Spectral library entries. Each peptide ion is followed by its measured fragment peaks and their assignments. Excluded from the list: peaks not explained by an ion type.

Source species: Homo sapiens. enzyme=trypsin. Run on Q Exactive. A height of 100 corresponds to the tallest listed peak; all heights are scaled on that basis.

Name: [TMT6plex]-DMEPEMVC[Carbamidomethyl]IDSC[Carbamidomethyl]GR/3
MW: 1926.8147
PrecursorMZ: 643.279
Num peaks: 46
112.0868 5 imm R-NH3
133.0428 30 imm C(cam)
157.1078 2 y1-H2O+
158.0919 12 y1-NH3+
175.0707 4 internal DS-CO
175.1187 17 y1+
199.1074 7 internal EP-CO
201.1231 4 internal ID-CO
203.0659 4 internal DS
215.1136 4 y2-NH3+
218.0590 3 internal C[Carbamidomethyl]G
227.1021 13 internal EP
229.1176 4 internal ID
230.1697 23 tag ion
232.1398 8 y2+
246.1266 32 internal C[Carbamidomethyl]I-CO
248.0696 6 internal SC[Carbamidomethyl]
260.1057 5 internal VC[Carbamidomethyl]
274.1213 6 internal C[Carbamidomethyl]I
345.1964 34 b1+
358.1420 3 internal MEP
375.1441 9 y3-NH3+
389.1484 7 internal C[Carbamidomethyl]ID
392.1698 5 y3+
448.2413 12 a2+
461.1930 3 y4-H2O+
462.1754 4 y4-NH3+
476.2367 26 b2+
479.2020 54 y4+
577.2053 5 y5-NH3+
577.2841 27 a3+
587.2700 4 b3-H2O+
594.2286 38 y5+
605.2789 100 b3+
702.3309 12 b4+
707.3126 19 y6+
803.3785 33 a5+
813.3644 2 b5-H2O+
831.3732 78 b5+
850.3211 3 y7-NH3+
867.3422 29 y7+
934.4165 8 a6+
962.4137 17 b6+
966.4102 7 y8+
1061.4867 2 b7+
1097.4523 2 y9+
Estimated confidence: secure, 99%

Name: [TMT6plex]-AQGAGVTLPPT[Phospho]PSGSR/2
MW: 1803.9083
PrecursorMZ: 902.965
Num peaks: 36
158.0909 4 y1-NH3+
175.1186 19 y1+
195.1122 4 internal PP
230.1696 100 tag ion
262.1506 4 y2+
273.2122 25 a1+
301.2071 34 b1+
319.1724 5 y3+
389.1777 5 y4-NH3+
401.2704 6 a2+
429.2656 22 b2+
485.2467 15 y5-H2O+
486.2311 6 y5-NH3+
486.2863 21 b3+
503.2562 73 y5+
529.3290 11 a4+
557.3244 19 b4+
586.2944 18 y6-H3PO4+
586.3463 5 a5+
614.3426 31 b5+
683.3464 11 y7-H3PO4+
685.4175 19 a6+
713.4125 40 b6+
780.4000 16 y8-H3PO4+
786.4675 6 a7+
796.4501 22 b7-H2O+
814.4593 57 b7+
853.9706 47 prec-H3PO4++
893.4781 8 y9-H3PO4+
899.5494 12 a8+
909.5343 18 b8-H2O+
927.5432 34 b8+
994.5266 10 y10-H3PO4+
1150.6165 8 y12-H3PO4+
1278.6830 12 y14-H3PO4+
1406.7291 5 y15-H3PO4+
Estimated confidence: secure, 99%

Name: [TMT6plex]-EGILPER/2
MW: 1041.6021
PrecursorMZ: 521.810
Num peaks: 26
112.0868 10 imm R-NH3
143.1176 6 internal GI-CO
157.1076 3 y1-H2O+
158.0922 19 y1-NH3+
171.1122 3 internal GI
175.1188 100 y1+
183.1490 5 internal LP-CO
199.1075 15 internal PE-CO
209.0919 11 internal PE-H2O
211.1435 3 internal LP
227.1023 25 internal PE
230.1699 68 tag ion
287.1348 9 y2-NH3+
331.2173 16 a1+
359.2123 20 b1+
384.1872 55 y3-NH3+
388.2388 8 a2+
401.2138 21 y3+
416.2336 54 b2+
497.2712 8 y4-NH3+
501.3222 52 a3+
514.2976 8 y4+
529.3170 91 b3+
614.4071 13 a4+
642.4014 47 b4+
684.4026 33 y6+
Estimated confidence: secure, 98%